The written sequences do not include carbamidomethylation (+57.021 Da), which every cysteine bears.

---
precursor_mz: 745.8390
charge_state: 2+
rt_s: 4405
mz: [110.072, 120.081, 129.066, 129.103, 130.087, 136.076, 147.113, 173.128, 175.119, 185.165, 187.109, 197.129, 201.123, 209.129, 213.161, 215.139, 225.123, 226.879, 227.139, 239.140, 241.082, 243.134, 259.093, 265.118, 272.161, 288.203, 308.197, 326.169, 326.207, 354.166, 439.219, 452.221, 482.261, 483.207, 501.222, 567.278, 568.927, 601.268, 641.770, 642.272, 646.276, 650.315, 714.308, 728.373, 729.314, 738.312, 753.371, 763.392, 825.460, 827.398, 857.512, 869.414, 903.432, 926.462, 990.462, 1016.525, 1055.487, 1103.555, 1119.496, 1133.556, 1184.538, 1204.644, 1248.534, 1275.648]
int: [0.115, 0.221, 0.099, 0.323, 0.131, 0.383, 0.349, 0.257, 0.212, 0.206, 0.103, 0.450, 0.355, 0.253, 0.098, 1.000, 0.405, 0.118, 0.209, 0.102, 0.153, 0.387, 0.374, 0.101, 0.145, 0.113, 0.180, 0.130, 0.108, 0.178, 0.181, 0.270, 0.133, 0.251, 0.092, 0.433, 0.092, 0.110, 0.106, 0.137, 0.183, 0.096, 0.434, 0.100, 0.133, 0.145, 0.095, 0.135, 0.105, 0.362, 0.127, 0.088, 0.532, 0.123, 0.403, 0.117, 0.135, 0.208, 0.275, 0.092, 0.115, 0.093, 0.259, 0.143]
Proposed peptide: EIEEYLM(ox)GAYEK - 99%
Monoisotopic mass: 1489.6647 Da | Precursor mass error: -0.8 ppm | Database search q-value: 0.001 | Source protein: Ech-8 (WBGene00273053, A0A8R1YSX0) | Location: 11-22
Assigned peaks: y1 at 147.11; y3 at 439.22; y5 at 567.28; y6 at 714.31; y7 at 827.40; y8 at 990.46; y9 at 1119.50; y10 at 1248.53; b2 at 243.13; b4 at 501.22; y1-H2O at 129.10; y1-NH3 at 130.09; y6-CH4SO at 650.32; y8-CH4SO at 926.46; b2-H2O at 225.12; b3-H2O at 354.17; b4-H2O at 483.21; b5-H2O at 646.28; a2 at 215.14; GA internal at 129.07; EE-H2O internal at 241.08; EE internal at 259.09; Imm-Y at 136.08

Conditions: Species in the dataset: Caenorhabditis briggsae and Pristionchus pacificus. The proteins had been digested by trypsin. Fragmentation was carried out by HCD, with Q Exactive Plus as the instrument.